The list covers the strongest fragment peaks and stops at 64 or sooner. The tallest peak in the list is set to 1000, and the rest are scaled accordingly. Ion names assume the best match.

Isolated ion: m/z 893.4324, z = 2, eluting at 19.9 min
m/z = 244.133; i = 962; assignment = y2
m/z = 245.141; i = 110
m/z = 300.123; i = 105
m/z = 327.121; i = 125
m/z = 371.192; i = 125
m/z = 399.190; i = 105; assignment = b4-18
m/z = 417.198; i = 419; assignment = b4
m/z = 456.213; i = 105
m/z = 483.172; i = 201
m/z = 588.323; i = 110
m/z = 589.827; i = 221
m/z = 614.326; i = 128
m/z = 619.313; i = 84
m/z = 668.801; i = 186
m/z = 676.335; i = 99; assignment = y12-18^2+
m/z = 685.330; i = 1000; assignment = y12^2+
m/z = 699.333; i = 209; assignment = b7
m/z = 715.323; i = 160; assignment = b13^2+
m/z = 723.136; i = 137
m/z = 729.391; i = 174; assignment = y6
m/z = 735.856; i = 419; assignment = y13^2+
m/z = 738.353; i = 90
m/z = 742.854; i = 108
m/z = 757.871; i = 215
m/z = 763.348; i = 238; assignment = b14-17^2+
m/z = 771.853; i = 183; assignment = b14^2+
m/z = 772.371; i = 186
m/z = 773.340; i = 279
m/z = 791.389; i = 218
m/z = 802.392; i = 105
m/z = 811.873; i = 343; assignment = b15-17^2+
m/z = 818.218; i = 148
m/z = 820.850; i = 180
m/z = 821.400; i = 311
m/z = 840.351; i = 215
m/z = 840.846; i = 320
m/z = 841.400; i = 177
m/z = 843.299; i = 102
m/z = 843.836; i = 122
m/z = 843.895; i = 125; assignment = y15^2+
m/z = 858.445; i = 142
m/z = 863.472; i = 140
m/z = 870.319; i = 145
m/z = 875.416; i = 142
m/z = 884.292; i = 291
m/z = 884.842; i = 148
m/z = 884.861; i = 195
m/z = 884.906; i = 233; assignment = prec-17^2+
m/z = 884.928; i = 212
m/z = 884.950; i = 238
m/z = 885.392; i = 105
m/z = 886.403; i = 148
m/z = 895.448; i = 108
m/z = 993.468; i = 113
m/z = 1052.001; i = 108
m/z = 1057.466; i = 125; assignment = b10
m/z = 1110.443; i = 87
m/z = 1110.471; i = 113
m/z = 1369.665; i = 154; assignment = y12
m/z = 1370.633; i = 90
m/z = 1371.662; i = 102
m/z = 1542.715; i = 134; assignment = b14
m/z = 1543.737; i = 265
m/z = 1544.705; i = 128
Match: VSETPGQTEQKEDLPQ
Assignment confidence: good, 90%
Other contenders: nothing close
Modifications: none
Elemental formula: C74H120N20O31
Theoretical neutral mass: 1784.8428 Da
Mass error: +4.1 ppm
Cleavages seen: 7 of 15
Organism: Bos taurus
Neutral mass: 1784.850 Da

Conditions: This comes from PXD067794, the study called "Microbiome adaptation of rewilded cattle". Sample species: Bos taurus. Sample conditions: material: feces; setting: rewilded free-ranging herd, forest and coastal foraging; extract: microbial cell protein, in-gel tryptic digest. The digest was prepared with trypsin. These spectra were measured on timsTOF Pro.